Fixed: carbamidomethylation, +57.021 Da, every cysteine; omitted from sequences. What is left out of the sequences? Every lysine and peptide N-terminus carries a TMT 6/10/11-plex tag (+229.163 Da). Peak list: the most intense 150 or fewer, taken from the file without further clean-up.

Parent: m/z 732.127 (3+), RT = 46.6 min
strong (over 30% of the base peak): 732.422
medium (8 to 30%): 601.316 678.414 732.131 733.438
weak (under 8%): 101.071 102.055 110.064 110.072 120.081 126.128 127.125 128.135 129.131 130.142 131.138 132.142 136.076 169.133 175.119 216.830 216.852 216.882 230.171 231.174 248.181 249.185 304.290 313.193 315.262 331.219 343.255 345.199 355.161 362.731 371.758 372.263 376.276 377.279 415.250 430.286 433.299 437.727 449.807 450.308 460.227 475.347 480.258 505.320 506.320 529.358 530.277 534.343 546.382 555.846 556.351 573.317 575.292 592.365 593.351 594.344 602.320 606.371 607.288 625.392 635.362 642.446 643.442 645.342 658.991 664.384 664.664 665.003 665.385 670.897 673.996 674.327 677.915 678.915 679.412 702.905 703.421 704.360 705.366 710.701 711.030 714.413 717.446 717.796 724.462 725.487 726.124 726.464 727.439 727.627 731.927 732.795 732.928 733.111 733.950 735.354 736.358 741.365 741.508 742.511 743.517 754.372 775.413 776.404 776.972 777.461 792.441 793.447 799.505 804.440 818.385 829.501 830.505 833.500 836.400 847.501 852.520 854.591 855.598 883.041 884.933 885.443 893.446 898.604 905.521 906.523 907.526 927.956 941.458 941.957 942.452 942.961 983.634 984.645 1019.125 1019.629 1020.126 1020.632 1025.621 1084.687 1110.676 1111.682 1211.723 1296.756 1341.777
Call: TVVIVIETPDGVPIKR [near certain]
Mods: only the fixed ones; Molecular formula: C95[13C]8H178N22[15N]2O27; Calculated mass: 2193.3502 Da; Intensity explained: 24%; Cleavages seen: 11 of 15; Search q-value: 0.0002; Species: Rattus norvegicus; Measured neutral mass: 2193.359 Da; Order taken from the database: P9-D10, G11-V12, P13-K15
Peak annotations: E immonium at 102.055 | tag reporter at 126.128 | tag reporter at 127.125 | tag reporter at 128.135 | tag reporter at 129.131 | tag reporter at 130.142 | tag reporter at 131.138 | tag reporter M+1 at 132.142 | y1 at 175.119 | tag ion at 230.171 | tag ion M+1 at 231.174 | b1 at 331.219 | y4²⁺ at 371.758 | y4²⁺ M+1 at 372.263 | b2 at 430.286 | y6²⁺ at 449.807 | y6²⁺ M+1 at 450.308 | b3 at 529.358 | y8²⁺ at 555.846 | y8²⁺ M+1 at 556.351 | y9²⁺ at 606.371 | b4 at 642.446 | y10²⁺ at 670.897 | y4-NH3 at 725.487 | precursor-H2O³⁺ at 726.124 | precursor-H2O³⁺ M+1 at 726.464 | y11²⁺ at 727.439 | b5 at 741.508 | b5 M+1 at 742.511 | b5 M+2 at 743.517 | y12²⁺ at 776.972 | y13²⁺ at 833.500 | b6 at 854.591 | b6 M+1 at 855.598 | y14²⁺ at 883.041 | y6 at 898.604 | b7 at 983.634 | b7 M+1 at 984.645 | b8 at 1084.687 | y8 at 1110.676 | y8 M+1 at 1111.682 | y9 at 1211.723 | b10 at 1296.756

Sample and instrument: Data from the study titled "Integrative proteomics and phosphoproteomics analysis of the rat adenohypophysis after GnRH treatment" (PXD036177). The sample is from Rattus norvegicus. Peptides were generated by digestion with trypsin. Instrument: Q Exactive HF, HCD.